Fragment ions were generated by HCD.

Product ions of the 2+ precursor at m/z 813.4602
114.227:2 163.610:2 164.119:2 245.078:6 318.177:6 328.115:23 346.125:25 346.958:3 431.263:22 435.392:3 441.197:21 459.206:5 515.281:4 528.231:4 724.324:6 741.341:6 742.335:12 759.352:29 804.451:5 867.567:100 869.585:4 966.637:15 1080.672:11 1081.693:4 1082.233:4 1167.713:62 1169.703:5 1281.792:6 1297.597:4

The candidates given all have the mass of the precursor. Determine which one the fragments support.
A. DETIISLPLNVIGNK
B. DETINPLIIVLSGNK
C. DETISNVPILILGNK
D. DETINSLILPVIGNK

Answer: C
Matching b and y ions: 6 for A, 5 for B, 10 for C and 7 for D.

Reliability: near certain
What each peak is: 867.567 [y8] | 1167.713 [y11] | 759.352 [b7] | 346.125 [b3] | 328.115 [b3-H2O] | 431.263 [y4] | 441.197 [b4-H2O] | 966.637 [y9] | 1080.672 [y10] | 741.341 [b7-H2O] | 245.078 [b2] | 318.177 [y3] | 459.206 [b4] | 804.451 [parent-H2O++] | 528.231 [b5-H2O]